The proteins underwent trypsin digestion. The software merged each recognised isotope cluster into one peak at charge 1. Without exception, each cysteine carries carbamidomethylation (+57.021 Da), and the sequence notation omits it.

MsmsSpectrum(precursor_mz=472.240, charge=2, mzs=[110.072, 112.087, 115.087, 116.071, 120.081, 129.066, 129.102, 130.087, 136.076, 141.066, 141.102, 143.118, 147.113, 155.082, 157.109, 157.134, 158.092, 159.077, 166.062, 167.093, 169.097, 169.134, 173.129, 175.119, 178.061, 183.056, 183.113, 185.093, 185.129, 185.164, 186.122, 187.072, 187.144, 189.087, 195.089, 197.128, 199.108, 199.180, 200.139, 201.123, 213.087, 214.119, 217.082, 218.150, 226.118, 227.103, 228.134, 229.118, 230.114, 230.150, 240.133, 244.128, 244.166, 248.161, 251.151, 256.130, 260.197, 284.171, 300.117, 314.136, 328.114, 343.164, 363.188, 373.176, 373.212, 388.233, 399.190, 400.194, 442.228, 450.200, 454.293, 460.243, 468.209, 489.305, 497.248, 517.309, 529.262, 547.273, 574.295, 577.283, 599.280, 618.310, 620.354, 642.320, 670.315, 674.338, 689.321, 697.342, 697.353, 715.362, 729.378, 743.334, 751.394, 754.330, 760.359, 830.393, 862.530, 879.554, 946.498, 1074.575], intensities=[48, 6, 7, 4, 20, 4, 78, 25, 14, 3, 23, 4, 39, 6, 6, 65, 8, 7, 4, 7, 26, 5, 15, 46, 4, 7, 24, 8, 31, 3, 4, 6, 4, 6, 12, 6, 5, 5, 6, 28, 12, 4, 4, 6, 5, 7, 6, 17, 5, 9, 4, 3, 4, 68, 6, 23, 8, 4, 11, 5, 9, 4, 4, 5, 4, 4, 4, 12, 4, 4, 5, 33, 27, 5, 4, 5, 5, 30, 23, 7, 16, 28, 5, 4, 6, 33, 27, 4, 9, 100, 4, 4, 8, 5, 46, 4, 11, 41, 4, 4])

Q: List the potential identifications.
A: LDPASPDTK (near certain)

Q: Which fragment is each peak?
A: 715.362 (y7), 129.102 (y1-H2O), 248.161 (y2), 147.113 (y1), 460.243 (y4), 547.273 (y5), 201.123 (a2), 618.310 (y6), 468.209 (int(PASPD)), 130.087 (y1-NH3), 256.130 (int(PAS)), 229.118 (b2), 300.117 (int(SPD)), 230.150 (y2-H2O), 697.353 (y7-H2O), 529.262 (y5-H2O), 314.136 (int(PDT)), 830.393 (y8), 442.228 (y4-H2O), 363.188 (y3)

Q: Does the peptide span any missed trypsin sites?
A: The peptide contains none.

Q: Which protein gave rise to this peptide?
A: Elongation factor 1-gamma (LOC118267505, A0A9R0EJ91, Spodoptera frugiperda), residues 409 to 417; the same sequence is also encoded elsewhere (other genes: 1).